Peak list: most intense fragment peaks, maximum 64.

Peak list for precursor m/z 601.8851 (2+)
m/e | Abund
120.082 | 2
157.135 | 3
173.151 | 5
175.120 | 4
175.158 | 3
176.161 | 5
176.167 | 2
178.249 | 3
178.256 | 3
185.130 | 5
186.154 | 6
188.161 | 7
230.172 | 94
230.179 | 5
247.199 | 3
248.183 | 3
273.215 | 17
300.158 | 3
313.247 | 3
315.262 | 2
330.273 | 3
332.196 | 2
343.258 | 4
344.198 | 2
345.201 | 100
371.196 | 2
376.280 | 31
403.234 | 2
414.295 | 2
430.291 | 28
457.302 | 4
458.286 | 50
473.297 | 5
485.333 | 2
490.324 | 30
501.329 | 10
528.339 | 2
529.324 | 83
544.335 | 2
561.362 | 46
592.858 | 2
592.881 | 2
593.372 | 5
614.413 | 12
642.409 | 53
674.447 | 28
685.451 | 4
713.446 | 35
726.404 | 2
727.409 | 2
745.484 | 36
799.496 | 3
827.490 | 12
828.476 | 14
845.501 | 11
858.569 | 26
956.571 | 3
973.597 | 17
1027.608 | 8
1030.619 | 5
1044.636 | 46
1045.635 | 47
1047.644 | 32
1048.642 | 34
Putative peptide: (+229.16)-DIALANK(+229.16), very strong
PTMs: a TMT 6/10/11-plex tag on the N-terminus and a TMT 6/10/11-plex tag on K7
Elemental formula: C48[13C]8H97N11[15N]2O15
Precursor mass error: +10.0 ppm
Bonds covered: 6 of 6
Protein's organism: Desulfitobacterium hafniense
Observed mass: 1201.756 Da
Order not fixed by the main ion series: none
Labelled peaks:
* 376.280 = y1
* 490.324 = y2
* 561.362 = y3
* 674.447 = y4
* 745.484 = y5
* 858.569 = y6
* 345.201 = b1
* 458.286 = b2
* 529.324 = b3
* 642.409 = b4
* 713.446 = b5
* 827.490 = b6
* 473.297 = y2-17
* 544.335 = y3-17
* 430.291 = a2
* 501.329 = a3
* 614.413 = a4
* 685.451 = a5
* 799.496 = a6
* 592.881 = p-18^2
* 593.372 = p-17^2
* 157.135 = internal IA-28
* 185.130 = internal IA
* 230.172 = cleaved tag

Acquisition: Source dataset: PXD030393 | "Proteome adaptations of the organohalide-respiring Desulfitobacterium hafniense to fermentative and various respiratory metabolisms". The sample material stems from Desulfitobacterium hafniense DCB-2. enzyme=trypsin. These are HCD spectra acquired on Orbitrap Fusion Lumos.